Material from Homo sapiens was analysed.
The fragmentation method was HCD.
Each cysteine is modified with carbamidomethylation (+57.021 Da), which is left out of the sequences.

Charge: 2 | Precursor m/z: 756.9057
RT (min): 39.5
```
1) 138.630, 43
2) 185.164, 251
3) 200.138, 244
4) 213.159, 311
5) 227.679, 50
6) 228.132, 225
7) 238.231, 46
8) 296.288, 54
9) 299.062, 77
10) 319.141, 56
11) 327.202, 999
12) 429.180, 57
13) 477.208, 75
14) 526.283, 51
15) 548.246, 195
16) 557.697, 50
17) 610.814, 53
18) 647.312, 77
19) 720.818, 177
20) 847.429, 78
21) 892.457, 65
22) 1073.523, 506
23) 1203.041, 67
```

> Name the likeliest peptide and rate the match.
VINLPESIVAGTHY, probability 99%

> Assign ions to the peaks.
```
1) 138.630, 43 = ?
2) 185.164, 251 = a2
3) 200.138, 244 = internal-IN-CO
4) 213.159, 311 = b2
5) 227.679, 50 = ?
6) 228.132, 225 = internal-IN
7) 238.231, 46 = ?
8) 296.288, 54 = ?
9) 299.062, 77 = ?
10) 319.141, 56 = y2
11) 327.202, 999 = b3
12) 429.180, 57 = ?
13) 477.208, 75 = y4
14) 526.283, 51 = internal-PESIV
15) 548.246, 195 = y5
16) 557.697, 50 = ?
17) 610.814, 53 = ?
18) 647.312, 77 = y6
19) 720.818, 177 = ?
20) 847.429, 78 = y8
21) 892.457, 65 = ?
22) 1073.523, 506 = y10
23) 1203.041, 67 = ?
```